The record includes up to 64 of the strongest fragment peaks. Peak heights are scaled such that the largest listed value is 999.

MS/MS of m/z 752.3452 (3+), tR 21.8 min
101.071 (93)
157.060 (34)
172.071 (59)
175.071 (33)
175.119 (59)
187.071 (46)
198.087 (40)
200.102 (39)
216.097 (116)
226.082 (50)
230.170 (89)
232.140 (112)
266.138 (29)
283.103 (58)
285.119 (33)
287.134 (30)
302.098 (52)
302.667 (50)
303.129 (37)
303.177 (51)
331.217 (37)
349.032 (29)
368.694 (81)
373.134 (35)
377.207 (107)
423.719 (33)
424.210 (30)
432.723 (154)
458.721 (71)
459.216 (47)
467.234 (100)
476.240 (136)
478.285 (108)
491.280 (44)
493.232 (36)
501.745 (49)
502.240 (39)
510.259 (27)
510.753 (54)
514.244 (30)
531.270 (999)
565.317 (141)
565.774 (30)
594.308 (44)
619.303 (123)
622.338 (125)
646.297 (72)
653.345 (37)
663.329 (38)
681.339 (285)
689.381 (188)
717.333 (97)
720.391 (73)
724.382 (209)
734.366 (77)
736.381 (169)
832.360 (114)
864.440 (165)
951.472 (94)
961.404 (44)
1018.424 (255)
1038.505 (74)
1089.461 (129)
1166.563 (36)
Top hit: [TMT6plex]-TFSGNQSSQAGEDADPMAGR (99%)
Formula: C88[13C]4H144N27[15N]O36S
Precursor mass error: +0.6 ppm
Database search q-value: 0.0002
From protein: NfeD family protein (E8L03_07720, A0ABX6NDZ2)
Taxon: Oceanidesulfovibrio marinus
Stretches of unproven order: P16-M17
Matched peaks:
- immonium Q, 101.071
- internal SS-H2O, 157.060
- internal GN, 172.071
- internal SS, 175.071
- y1, 175.119
- internal GE, 187.071
- internal QS-H2O, 198.087
- internal QA, 200.102
- internal QS, 216.097
- cleaved tag, 230.170
- y2, 232.140
- y5++, 266.138
- internal QSS-H2O, 285.119
- internal SQA, 287.134
- internal GED, 302.098
- internal QSS, 303.129
- y3, 303.177
- b1, 331.217
- internal AGED, 373.134
- b2, 478.285
- y5-NH3, 514.244
- y5, 531.270
- b3, 565.317
- b4, 622.338
- y6, 646.297
- y7, 717.333
- b5, 736.381
- y8, 832.360
- b6, 864.440
- b7, 951.472
- y9, 961.404
- y10, 1018.424
- b8, 1038.505
- y11, 1089.461
- b9, 1166.563

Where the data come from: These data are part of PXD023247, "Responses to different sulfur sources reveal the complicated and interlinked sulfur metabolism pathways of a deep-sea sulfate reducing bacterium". Taxonomy: Oceanidesulfovibrio marinus. Sample details: run type: fraction series; strain: CS1; material: cells. Proteins were subjected to digestion with trypsin. The instrument in this experiment was Q Exactive Plus; ions were fragmented by HCD.